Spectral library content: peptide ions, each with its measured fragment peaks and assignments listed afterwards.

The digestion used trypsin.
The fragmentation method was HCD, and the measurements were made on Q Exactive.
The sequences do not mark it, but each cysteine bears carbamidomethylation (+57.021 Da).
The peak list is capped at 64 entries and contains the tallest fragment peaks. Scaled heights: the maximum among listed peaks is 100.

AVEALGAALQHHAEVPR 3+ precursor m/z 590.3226
- 110.07; 8 <immonium H>
- 120.08; 11
- 129.10; 7
- 136.08; 100
- 143.12; 60 <a2>
- 147.11; 8
- 157.13; 24
- 171.11; 45 <b2>
- 175.12; 10 <y1>
- 185.13; 19
- 185.16; 6
- 199.18; 18
- 200.10; 5 <int. GAA>
- 201.09; 8
- 217.14; 6
- 242.15; 6 <int. ALG>
- 253.13; 16
- 272.17; 13 <y2>
- 276.07; 12
- 299.14; 61
- 301.52; 6
- 327.14; 28
- 347.10; 19
- 371.19; 16 <b4>
- 371.24; 7 <y3>
- 398.17; 16
- 407.11; 20
- 419.21; 10
- 423.22; 6 <y7++>
- 543.80; 9 <y9++>
- 567.27; 8
- 571.32; 15 <y5>
- 572.33; 80
- 576.23; 8
- 579.31; 14 <y10++>
- 614.83; 8 <y11++>
- 616.33; 13
- 617.33; 15
- 643.34; 68 <y12++>
- 675.29; 7
- 680.32; 8
- 681.32; 14
- 682.32; 18
- 699.89; 24 <y13++>
- 708.38; 20 <y6>
- 715.39; 11
- 716.39; 11
- 735.40; 22 <y14++>
- 737.33; 20
- 780.39; 11
- 781.39; 14
- 786.43; 20
- 787.43; 31
- 790.92; 9 <y15-H2O++>
- 799.93; 25 <y15++>
- 845.44; 21 <y7>
- 850.42; 13
- 851.42; 20
- 852.43; 41
- 925.39; 8
- 973.50; 12 <y8>
- 996.43; 10
- 1015.49; 9
- 1086.57; 6 <y9>
How sure: firm, 99%

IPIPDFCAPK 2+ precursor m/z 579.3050
- 101.07; 3
- 110.07; 5
- 120.08; 23 <immonium F>
- 126.06; 3
- 129.10; 6 <y1-H2O>
- 130.09; 3 <y1-NH3>
- 133.04; 3 <immonium C(cam)>
- 136.08; 9
- 143.12; 3
- 147.11; 7 <y1>
- 159.09; 5
- 175.12; 5
- 177.10; 3
- 183.11; 3
- 183.15; 78 <a2>
- 185.17; 3
- 187.14; 4
- 200.14; 8
- 201.12; 7
- 207.11; 3
- 211.14; 64 <b2>
- 213.09; 4 <int. PD>
- 215.14; 3
- 221.13; 4
- 229.12; 6
- 241.13; 3
- 244.17; 10 <y2>
- 258.16; 6
- 263.14; 5
- 280.11; 12
- 286.14; 10
- 308.11; 8
- 315.20; 5 <y3>
- 324.23; 4 <b3>
- 338.18; 10
- 353.15; 3
- 353.22; 3
- 357.25; 7
- 360.16; 5 <int. PDF>
- 371.23; 3
- 417.69; 22 <y7++>
- 421.19; 3
- 440.26; 3
- 475.24; 4 <y4>
- 500.21; 5
- 520.19; 5 <int. PDFC>
- 563.23; 6
- 591.22; 16 <int. PDFCA>
- 612.37; 10
- 613.39; 3
- 622.30; 12 <y5>
- 637.33; 3
- 638.33; 4
- 716.40; 3
- 736.40; 5
- 737.40; 5
- 759.44; 9
- 834.38; 100 <y7>
- 849.48; 3
- 850.49; 7
- 872.49; 10
- 929.55; 5
- 947.47; 10 <y8>
- 1044.53; 10
How sure: firm, 99%

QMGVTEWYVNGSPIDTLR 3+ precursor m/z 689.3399
- 101.07; 15 <a1>
- 110.07; 17
- 120.08; 37
- 129.10; 20
- 130.07; 20
- 136.08; 87 <immonium Y>
- 143.12; 11
- 147.11; 19
- 159.09; 36 <immonium W>
- 169.13; 13
- 171.11; 12
- 173.13; 20
- 175.12; 18 <y1>
- 183.15; 18
- 185.06; 11
- 187.14; 47
- 199.18; 93
- 201.12; 21
- 203.07; 11
- 213.16; 12
- 215.14; 30
- 227.18; 61
- 231.06; 13
- 244.17; 10
- 246.18; 14
- 301.19; 16
- 310.21; 27
- 328.22; 30
- 357.71; 22 <y6++>
- 371.17; 12
- 389.25; 18 <y3>
- 395.30; 10
- 489.28; 34
- 504.28; 15 <y4>
- 522.29; 15
- 560.32; 54
- 617.37; 11
- 628.27; 11
- 631.35; 100
- 646.28; 12 <b6>
- 660.38; 10
- 692.40; 23
- 714.42; 80 <y6>
- 730.42; 66
- 801.46; 12
- 807.42; 45
- 811.39; 15
- 814.36; 13 <b7-H2O>
- 832.37; 16 <b7>
- 858.47; 32 <y8>
- 872.43; 17
- 918.46; 18
- 936.47; 68
- 955.49; 15 <y9-NH3>
- 972.51; 56 <y9>
- 977.42; 11 <b8-H2O>
- 1049.55; 29
- 1054.57; 11
- 1060.54; 17
- 1061.54; 18
- 1071.57; 16 <y10>
- 1150.60; 72
- 1224.43; 43
- 1337.51; 19
How sure: firm, 99%

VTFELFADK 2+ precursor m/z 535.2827
- 102.06; 10 <immonium E>
- 104.05; 14
- 110.07; 27
- 119.05; 27
- 120.08; 100 <immonium F>
- 128.11; 27
- 129.10; 20 <y1-H2O>
- 130.05; 15
- 130.09; 12 <y1-NH3>
- 136.08; 24
- 144.08; 12
- 147.08; 16
- 147.11; 26 <y1>
- 150.06; 25
- 159.08; 15
- 161.07; 6
- 169.13; 5
- 173.09; 5
- 173.13; 59 <a2>
- 175.12; 33
- 183.11; 12 <b2-H2O>
- 187.07; 13
- 187.11; 5
- 187.14; 17
- 197.13; 13
- 198.13; 9
- 199.11; 11
- 201.12; 43 <b2>
- 204.10; 17
- 205.10; 12
- 207.08; 25
- 211.14; 12
- 215.14; 17
- 221.13; 18
- 227.10; 12
- 240.13; 8
- 249.12; 16
- 262.14; 14 <y2>
- 277.12; 17
- 299.06; 13
- 301.50; 13
- 311.17; 10
- 332.17; 6
- 333.18; 19 <y3>
- 336.16; 11
- 345.23; 10
- 354.15; 11
- 435.26; 19
- 460.26; 6
- 480.25; 20 <y4>
- 487.79; 6
- 514.37; 11
- 555.36; 12
- 559.77; 10
- 574.35; 13
- 593.33; 28 <y5>
- 629.40; 16
- 722.37; 24 <y6>
- 758.44; 27
- 763.48; 10
- 857.51; 44
- 869.44; 55 <y7>
- 958.55; 22
- 970.48; 29 <y8>
How sure: firm, 99%